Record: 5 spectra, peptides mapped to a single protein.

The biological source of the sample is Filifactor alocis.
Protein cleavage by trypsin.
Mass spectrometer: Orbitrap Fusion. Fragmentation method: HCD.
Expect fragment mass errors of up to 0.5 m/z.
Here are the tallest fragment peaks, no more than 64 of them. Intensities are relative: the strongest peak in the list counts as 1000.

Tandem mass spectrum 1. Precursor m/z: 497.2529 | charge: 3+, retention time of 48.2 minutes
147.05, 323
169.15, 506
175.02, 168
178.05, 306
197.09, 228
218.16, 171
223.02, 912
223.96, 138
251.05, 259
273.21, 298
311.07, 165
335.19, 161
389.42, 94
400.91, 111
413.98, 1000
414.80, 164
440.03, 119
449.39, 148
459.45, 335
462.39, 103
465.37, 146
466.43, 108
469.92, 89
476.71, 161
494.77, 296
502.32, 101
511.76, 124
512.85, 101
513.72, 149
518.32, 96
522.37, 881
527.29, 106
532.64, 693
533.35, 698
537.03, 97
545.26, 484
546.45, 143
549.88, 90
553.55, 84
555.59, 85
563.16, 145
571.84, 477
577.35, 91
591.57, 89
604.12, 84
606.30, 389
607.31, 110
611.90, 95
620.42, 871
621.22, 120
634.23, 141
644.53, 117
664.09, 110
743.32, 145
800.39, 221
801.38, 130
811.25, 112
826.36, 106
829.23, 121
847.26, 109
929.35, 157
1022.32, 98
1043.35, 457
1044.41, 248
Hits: {"YSPVNEGHFGLAAK": 0.99}
Matched peaks: y1 at 147.05, y2 at 218.16, a2 at 223.02, b2 at 251.05, y8^2 at 400.91, y12^3 at 413.98, y9^2 at 465.37, y10^2 at 522.37, y11^2 at 571.84, y6 at 606.30, y6+i at 607.31, y12^2 at 620.42, y13^2 at 664.09, y7 at 743.32, y8 at 800.39, y8+i at 801.38, y9 at 929.35, y10 at 1043.35, y10+i at 1044.41

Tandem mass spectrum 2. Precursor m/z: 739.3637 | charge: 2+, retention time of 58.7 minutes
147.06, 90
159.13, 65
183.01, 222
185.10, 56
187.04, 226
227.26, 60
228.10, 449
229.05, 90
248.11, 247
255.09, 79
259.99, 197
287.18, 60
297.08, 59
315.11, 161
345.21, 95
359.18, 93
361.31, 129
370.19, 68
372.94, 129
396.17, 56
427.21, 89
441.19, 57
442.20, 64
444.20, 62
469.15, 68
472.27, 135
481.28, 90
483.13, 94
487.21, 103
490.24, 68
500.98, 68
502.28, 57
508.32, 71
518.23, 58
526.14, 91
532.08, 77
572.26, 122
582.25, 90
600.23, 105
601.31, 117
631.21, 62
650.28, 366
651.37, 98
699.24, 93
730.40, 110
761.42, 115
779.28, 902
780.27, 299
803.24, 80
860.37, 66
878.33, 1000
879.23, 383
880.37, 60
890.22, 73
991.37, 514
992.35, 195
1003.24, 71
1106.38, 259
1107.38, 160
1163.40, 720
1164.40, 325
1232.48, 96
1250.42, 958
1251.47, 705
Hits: {"GAVSGDLVEC[Carbamidomethyl]EITK": 0.99}
Matched peaks: y1 at 147.06, b3 at 228.10, y2 at 248.11, a4 at 287.18, b4-18 at 297.08, b4 at 315.11, y3 at 361.31, b6-18 at 469.15, y4-18 at 472.27, b6 at 487.21, y4 at 490.24, a7 at 572.26, b7-18 or y10^2 at 582.25, b7 at 600.23, y5 at 650.28, y5+i at 651.37, b8 at 699.24, parent-18^2 at 730.40, y6 at 779.28, y6+i at 780.27, y7-18 at 860.37, y7 at 878.33, y7+i at 879.23, y8 at 991.37, y8+i at 992.35, y9 at 1106.38, y9+i at 1107.38, y10 at 1163.40, y10+i at 1164.40, y11-18 at 1232.48, y11 at 1250.42, y11+i at 1251.47

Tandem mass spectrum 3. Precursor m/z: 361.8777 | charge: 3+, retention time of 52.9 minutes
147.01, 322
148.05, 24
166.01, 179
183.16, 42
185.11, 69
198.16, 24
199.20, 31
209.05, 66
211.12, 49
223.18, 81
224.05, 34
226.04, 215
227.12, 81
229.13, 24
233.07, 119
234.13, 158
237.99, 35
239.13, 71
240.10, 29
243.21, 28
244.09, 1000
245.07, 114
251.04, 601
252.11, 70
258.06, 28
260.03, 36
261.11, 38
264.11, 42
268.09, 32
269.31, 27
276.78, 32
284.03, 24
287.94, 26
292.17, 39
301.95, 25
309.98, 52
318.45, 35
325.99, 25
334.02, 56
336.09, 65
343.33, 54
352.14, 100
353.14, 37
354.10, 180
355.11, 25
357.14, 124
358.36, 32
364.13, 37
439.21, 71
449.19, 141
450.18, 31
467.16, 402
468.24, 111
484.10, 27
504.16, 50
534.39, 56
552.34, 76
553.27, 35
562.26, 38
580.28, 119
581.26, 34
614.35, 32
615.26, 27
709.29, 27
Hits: {"IHTDIFIPK": 0.99}
Matched peaks: y1 at 147.01, a2 at 223.18, b2-18 at 233.07, b4^2 at 234.13, y2 at 244.09, b2 at 251.04, b3 at 352.14, y3 at 357.14, b6^2 at 364.13, b4-18 at 449.19, b4-18+i at 450.18, b4 at 467.16, b4+i at 468.24, y4 at 504.16, b5 at 580.28, b5+i at 581.26

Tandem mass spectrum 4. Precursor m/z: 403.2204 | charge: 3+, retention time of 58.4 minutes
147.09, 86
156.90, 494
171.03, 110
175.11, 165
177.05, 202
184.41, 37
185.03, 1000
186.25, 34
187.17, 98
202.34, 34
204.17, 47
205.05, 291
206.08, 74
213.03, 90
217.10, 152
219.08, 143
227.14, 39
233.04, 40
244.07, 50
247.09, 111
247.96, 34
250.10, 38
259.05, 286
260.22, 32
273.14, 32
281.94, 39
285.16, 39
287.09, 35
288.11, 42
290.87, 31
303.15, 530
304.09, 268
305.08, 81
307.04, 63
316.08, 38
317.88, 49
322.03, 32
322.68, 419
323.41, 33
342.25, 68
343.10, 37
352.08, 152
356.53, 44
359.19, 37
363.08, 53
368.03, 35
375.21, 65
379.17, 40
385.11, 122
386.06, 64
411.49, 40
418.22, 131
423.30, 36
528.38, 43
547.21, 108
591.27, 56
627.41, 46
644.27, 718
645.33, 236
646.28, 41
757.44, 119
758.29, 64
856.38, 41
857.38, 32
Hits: {"FGFVIPEDKR": 0.99}
Matched peaks: y1 at 175.11, a2 at 177.05, b2 at 205.05, y2-18 at 285.16, y2 at 303.15, y5^2 at 322.68, b3 at 352.08, y6^2 at 379.17, y3 at 418.22, y4 at 547.21, y5 at 644.27, y5+i at 645.33, y6 at 757.44, y6+i at 758.29, y7 at 856.38

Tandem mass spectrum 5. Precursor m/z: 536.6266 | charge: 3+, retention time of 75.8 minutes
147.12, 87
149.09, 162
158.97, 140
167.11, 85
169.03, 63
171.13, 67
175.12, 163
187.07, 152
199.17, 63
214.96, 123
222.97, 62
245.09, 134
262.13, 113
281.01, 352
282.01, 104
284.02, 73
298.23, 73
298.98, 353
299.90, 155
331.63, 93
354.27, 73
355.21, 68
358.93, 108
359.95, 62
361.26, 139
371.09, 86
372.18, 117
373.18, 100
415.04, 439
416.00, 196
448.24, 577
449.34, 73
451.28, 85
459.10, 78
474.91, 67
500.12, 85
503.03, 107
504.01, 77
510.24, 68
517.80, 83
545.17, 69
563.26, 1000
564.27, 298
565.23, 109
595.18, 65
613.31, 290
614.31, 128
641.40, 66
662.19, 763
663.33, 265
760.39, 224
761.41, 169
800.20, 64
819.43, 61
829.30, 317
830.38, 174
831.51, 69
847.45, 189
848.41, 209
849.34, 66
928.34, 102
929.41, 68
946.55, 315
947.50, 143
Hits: {"KIEELFSVVDSVSR": 0.99}
Matched peaks: y1 at 175.12, y2-17 at 245.09, y2 at 262.13, y6^2 at 331.63, b3-17 at 354.27, y3 at 361.26, b3 at 371.09, y4 at 448.24, y4+i at 449.34, b4 at 500.12, y5-18 at 545.17, y5 at 563.26, y5+i at 564.27, b5 at 613.31, b5+i at 614.31, y6 at 662.19, y6+i at 663.33, b6 at 760.39, b7 at 847.45, y8 at 848.41, y8+i at 849.34, b8 at 946.55, b8+i at 947.50

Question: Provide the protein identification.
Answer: Ribonuclease R (rnr, D6GTG6).

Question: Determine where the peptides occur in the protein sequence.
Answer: FGFVIPEDKR (147-156), IHTDIFIPK (157-165), GAVSGDLVECEITK (170-183), YSPVNEGHFGLAAK (533-546), KIEELFSVVDSVSR (579-592).

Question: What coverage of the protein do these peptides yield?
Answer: Together they cover 61 out of 708 residues (9%).